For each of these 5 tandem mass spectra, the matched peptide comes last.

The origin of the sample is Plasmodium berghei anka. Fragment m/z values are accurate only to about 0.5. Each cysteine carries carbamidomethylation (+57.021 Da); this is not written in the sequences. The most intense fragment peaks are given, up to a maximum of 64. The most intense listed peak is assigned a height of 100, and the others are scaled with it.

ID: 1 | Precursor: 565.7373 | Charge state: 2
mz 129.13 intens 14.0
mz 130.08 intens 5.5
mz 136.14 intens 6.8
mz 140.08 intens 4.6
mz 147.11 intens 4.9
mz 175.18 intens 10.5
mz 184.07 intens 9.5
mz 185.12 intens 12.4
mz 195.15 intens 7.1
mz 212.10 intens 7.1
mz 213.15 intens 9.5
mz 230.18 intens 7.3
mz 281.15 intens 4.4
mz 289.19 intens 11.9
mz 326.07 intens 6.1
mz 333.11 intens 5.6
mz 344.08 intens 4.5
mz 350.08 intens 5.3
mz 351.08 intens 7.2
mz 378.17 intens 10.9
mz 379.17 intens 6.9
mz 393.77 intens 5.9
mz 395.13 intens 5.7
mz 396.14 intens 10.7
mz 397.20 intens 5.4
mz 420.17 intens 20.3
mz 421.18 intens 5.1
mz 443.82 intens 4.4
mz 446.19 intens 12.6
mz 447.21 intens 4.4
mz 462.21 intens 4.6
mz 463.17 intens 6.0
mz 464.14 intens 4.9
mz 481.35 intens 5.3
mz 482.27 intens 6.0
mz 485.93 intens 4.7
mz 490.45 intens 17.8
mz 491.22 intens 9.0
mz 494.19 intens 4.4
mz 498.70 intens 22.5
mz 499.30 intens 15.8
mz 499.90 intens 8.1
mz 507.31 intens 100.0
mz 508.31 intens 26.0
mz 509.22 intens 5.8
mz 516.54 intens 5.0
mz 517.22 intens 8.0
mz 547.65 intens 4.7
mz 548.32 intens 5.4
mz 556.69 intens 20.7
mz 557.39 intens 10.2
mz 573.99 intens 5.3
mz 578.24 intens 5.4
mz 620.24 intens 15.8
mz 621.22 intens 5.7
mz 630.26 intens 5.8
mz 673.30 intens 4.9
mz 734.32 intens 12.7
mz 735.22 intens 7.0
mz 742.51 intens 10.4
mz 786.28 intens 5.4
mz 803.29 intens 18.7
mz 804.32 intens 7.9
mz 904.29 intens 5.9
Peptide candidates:
1. QTS[Phospho]NISMNR (0.95)
Mods: phosphorylation on S3 | Bond coverage: 7 of 8 | Order not shown by the fragments: Q1-T2
Peak annotations: y4 507.31 | y4 M+1 508.31 | parent-H2O++ 556.69 | y3 420.17 | y7-H3PO4 803.29 | y5 620.24 | y6 734.32 | y2 289.19 | y1 175.18 | b2-NH3 213.15 | parent-H3PO4++ 517.22 | y7-H3PO4 M+1 804.32 | b2 230.18 | b2-H2O 212.10 | y6 M+1 735.22 | y8-H3PO4 904.29 | y5 M+1 621.22 | y3 M+1 421.18 | b4-NH3 494.19

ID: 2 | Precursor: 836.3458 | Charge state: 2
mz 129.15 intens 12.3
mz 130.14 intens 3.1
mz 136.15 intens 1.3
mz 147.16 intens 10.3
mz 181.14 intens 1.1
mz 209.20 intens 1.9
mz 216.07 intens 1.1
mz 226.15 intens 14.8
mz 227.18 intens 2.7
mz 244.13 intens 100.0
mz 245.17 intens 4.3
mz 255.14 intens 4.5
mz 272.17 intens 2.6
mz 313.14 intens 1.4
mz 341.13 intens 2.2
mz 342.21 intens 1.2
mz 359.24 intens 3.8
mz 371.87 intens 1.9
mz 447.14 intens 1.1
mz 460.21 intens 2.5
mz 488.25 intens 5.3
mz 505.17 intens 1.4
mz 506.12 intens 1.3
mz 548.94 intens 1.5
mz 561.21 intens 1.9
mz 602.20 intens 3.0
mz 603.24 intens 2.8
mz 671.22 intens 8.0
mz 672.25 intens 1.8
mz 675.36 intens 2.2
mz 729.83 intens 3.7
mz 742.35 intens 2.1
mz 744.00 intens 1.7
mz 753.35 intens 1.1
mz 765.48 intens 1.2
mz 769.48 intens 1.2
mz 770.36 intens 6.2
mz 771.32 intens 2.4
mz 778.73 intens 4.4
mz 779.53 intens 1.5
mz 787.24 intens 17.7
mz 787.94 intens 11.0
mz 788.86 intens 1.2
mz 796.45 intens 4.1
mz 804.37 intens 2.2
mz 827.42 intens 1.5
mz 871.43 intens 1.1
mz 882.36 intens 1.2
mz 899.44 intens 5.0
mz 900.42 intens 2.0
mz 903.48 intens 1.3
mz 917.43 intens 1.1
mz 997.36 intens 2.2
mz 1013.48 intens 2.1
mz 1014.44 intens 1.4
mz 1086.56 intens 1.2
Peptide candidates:
1. DRSENS[Phospho]VENTTDPK (0.99)
Mods: phosphorylation on S6 | Bond coverage: 6 of 13 | Order not shown by the fragments: D1-R2, S3-E4, S6-V7, N9-P13
Peak annotations: y2 or a2 244.13 | y2-H2O 226.15 | y1-H2O 129.15 | y1 147.16 | b6-H3PO4 671.22 | b7-H3PO4 770.36 | b4 488.25 | b8-H3PO4 899.44 | b2-NH3 255.14 | y13-H3PO4++ 729.83 | b5 602.20 | b2 272.17 | b7-H3PO4 M+1 771.32 | b8 997.36 | y7 804.37 | b3-H2O 341.13 | y6 675.36 | b9-H3PO4 1013.48 | b8-H3PO4 M+1 900.42 | b6-H3PO4 M+1 672.25 | b9-H3PO4 M+1 1014.44 | y10-H3PO4 1086.56

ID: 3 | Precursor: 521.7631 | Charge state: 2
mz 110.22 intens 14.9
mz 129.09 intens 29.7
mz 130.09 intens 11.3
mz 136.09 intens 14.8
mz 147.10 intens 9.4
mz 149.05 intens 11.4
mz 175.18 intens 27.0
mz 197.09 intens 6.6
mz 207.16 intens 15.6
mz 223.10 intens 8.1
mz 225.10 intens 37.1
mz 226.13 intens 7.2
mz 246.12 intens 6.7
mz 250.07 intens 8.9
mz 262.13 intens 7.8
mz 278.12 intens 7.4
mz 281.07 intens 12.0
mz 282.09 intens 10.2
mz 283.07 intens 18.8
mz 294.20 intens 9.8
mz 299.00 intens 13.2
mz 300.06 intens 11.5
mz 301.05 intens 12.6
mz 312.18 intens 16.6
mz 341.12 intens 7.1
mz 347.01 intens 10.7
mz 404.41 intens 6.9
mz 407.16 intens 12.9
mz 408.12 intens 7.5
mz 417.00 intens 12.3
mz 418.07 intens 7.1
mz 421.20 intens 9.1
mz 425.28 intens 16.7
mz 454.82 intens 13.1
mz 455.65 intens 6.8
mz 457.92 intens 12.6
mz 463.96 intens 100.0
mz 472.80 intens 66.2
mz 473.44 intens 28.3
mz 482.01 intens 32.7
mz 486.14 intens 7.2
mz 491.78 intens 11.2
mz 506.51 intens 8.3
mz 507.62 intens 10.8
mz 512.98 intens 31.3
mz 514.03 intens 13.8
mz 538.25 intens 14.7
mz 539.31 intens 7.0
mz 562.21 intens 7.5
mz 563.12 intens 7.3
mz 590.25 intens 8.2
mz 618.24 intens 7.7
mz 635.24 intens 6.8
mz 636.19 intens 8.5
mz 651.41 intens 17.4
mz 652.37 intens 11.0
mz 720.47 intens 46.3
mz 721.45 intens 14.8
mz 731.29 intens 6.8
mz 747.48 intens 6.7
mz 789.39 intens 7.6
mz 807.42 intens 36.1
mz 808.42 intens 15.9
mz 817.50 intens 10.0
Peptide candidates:
1. HSS[Phospho]ILIHR (0.98)
Mods: phosphorylation on S3 | Bond coverage: 6 of 7 | Order not shown by the fragments: H1-S2
Peak annotations: parent-H3PO4++ 472.80 | y6-H3PO4 720.47 | b2 225.10 | y7-H3PO4 807.42 | parent-H2O++ 512.98 | y1 175.18 | y5 651.41 | y3 425.28 | y2 312.18 | y7-H3PO4 M+1 808.42 | b2-H2O 207.16 | y6-H3PO4 M+1 721.45 | y4 538.25 | b4-H3PO4 407.16 | y2-H2O or b3-H3PO4 294.20 | a5 590.25 | b5 618.24 | y4 M+1 539.31 | y7-H3PO4++ 404.41 | b6 731.29 | a2 197.09

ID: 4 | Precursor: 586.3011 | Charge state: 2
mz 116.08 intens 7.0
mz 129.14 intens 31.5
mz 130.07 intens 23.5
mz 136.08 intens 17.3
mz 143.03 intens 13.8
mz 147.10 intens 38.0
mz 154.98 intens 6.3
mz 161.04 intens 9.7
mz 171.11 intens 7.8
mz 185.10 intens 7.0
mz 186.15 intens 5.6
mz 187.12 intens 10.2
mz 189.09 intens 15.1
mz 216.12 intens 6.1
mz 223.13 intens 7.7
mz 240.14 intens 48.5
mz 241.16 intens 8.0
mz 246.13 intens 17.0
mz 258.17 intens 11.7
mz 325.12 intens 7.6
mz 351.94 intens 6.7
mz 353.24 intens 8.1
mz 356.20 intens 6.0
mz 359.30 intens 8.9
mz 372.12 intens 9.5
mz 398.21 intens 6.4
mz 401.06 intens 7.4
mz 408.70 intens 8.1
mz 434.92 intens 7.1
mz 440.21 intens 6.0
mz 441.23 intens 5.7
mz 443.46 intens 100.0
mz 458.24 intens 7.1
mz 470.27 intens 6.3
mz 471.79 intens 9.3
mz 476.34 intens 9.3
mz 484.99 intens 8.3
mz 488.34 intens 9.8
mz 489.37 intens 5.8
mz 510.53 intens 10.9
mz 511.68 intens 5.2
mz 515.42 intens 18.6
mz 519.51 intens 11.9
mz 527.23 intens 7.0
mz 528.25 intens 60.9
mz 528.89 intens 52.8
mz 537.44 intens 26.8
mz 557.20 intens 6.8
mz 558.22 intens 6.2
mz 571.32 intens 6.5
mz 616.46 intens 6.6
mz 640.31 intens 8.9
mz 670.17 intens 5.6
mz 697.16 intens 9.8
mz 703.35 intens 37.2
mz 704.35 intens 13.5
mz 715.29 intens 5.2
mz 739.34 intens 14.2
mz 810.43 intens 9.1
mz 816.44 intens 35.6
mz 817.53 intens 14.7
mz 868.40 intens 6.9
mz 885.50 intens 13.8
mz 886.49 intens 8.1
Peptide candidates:
1. STS[Phospho]ISKEIVK (0.95)
Mods: phosphorylation on S3 | Bond coverage: 8 of 9 | Order not shown by the fragments: S1-T2
Peak annotations: y8-H3PO4++ 443.46 | y1 147.10 | y6 703.35 | y7 816.44 | y1-H2O 129.14 | parent-H3PO4++ 537.44 | y2 246.13 | b2 189.09 | y7 M+1 817.53 | y8-H3PO4 885.50 | y6 M+1 704.35 | b3-H3PO4 258.17 | y4 488.34 | a2 161.04 | y3 359.30 | y7++ 408.70 | y8-H3PO4 M+1 886.49 | b2-H2O 171.11 | b5-H3PO4 458.24 | y5 616.46 | y4-H2O 470.27 | b3 356.20 | b7-H3PO4 715.29

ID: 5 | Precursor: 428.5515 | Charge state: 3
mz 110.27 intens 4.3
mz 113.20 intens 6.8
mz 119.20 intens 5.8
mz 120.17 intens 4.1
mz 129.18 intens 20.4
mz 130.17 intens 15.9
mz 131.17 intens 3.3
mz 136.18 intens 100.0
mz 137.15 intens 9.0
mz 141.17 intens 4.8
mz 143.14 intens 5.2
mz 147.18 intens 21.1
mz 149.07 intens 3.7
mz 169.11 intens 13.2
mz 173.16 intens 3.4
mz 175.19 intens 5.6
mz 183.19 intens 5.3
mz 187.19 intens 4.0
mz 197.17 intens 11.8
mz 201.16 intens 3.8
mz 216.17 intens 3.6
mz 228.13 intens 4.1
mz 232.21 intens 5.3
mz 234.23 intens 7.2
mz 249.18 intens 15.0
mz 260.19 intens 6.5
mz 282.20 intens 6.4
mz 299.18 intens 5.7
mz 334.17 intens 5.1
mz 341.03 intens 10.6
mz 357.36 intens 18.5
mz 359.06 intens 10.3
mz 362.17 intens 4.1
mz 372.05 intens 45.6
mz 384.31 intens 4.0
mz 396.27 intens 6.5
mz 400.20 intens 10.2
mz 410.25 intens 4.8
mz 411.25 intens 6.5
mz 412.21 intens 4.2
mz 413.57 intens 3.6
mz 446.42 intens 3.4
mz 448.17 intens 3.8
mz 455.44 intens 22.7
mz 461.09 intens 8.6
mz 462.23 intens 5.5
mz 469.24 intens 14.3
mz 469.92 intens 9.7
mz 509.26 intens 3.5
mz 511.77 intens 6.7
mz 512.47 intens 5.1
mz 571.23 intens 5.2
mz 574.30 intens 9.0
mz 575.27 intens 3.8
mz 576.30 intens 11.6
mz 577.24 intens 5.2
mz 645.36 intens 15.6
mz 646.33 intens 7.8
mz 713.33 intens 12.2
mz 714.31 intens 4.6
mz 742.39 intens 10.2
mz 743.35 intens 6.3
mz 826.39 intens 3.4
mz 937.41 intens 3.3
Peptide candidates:
1. YLT[Phospho]IHNTTLK (0.95)
Mods: phosphorylation on T3 | Bond coverage: 5 of 9 | Order not shown by the fragments: Y1-T3, N6-T8
Peak annotations: imm Y 136.18 | y8-H3PO4++ 455.44 | y1 147.18 | y1-H2O 129.18 | y6++ 357.36 | a2 249.18 | y6 713.33 | y5 576.30 | y9-H3PO4++ 511.77 | y2 260.19 | b4 571.23 | y5 M+1 577.24 | y6 M+1 714.31 | y7 826.39